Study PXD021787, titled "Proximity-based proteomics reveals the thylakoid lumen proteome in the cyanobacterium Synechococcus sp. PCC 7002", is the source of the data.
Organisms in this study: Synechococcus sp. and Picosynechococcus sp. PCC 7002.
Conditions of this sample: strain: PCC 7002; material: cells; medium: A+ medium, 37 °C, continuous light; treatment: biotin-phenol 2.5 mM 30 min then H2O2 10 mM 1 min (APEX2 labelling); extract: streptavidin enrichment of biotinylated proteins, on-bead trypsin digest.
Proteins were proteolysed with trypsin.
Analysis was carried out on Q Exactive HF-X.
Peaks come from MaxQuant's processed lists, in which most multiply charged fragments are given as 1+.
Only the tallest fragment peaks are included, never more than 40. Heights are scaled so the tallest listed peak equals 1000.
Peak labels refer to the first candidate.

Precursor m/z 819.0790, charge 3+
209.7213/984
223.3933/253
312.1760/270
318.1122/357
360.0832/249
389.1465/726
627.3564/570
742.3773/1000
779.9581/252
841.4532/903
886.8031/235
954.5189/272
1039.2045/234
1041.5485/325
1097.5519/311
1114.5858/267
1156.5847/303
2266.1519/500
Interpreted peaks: 312.1760 -> y2+, 318.1122 -> b2+, 389.1465 -> b3+, 627.3564 -> y5+, 742.3773 -> y6+, 841.4532 -> y7+, 954.5189 -> y8+, 1041.5485 -> y9+, 1097.5519 -> b9+, 1156.5847 -> y10+, 2266.1519 -> y20+
Candidates, best first:
#1 [+42.0106]-M[+15.9949]QAVERPVQTTDSLVDTTIHR [confident, 99%]
Molecular formula: C102H171N31O37S
Theoretical neutral mass: 2454.2173 Da
Matched intensity: 69%
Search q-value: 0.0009
Protein match: 4-hydroxy-3-methylbut-2-en-1-yl diphosphate synthase (ferredoxin) (ispG, B1XHZ7)
Residues: 1-21
Precursor neutral mass: 2454.215 Da
Residues whose order the peaks leave open: V4-Q9, T17-I19, H20-R21